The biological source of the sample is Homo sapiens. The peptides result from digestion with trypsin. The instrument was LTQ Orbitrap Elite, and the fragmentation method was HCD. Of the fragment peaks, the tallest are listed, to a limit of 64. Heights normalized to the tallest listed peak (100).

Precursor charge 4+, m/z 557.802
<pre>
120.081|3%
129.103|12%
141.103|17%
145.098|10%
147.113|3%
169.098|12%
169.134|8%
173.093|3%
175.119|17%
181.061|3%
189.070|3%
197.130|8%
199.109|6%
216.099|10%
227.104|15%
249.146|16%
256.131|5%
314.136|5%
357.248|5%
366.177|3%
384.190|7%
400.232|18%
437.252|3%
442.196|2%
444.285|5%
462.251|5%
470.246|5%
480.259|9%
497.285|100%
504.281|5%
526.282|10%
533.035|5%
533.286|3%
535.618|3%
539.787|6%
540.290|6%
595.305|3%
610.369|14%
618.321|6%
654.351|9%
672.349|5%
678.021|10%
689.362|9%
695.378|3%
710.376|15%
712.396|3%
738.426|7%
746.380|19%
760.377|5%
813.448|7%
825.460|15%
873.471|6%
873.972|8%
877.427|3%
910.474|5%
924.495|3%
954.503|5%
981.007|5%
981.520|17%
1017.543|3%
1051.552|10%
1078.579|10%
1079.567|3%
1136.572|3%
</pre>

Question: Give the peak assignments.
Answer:
175.12 → y(1)+ +R
400.23 → y(3)+ +PQ
497.29 → y(4)+ +P
249.15 → y(4)++
610.37 → y(5)+ +I
738.43 → y(6)+ +Q
825.46 → y(7)+ +S
954.50 → y(8)+ +E
1051.55 → y(9)+ +P
526.28 → y(9)++
873.47 → y(15)++
981.01 → y(17)++ +SQ
654.35 → y(17)+++
678.02 → y(18)+++ +A
710.38 → y(19)+++ +P
533.04 → y(19)++++
197.13 → b(2)+ +VP
480.26 → y(4)-NH3+
689.36 → y(12)-H2O++
169.13 → a(2)+
141.10 → int. PA-CO
169.10 → int. PA
199.11 → int. PE-CO
216.10 → int. SQ
227.10 → int. PE
256.13 → int. PAS
314.14 → int. PES
384.19 → int. PASQ
442.20 → int. PESQ
533.29 → y(19)++++ isotope
873.97 → y(15)++ isotope

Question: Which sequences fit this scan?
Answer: VPASQPRPESKPESQIPPQR, 0.99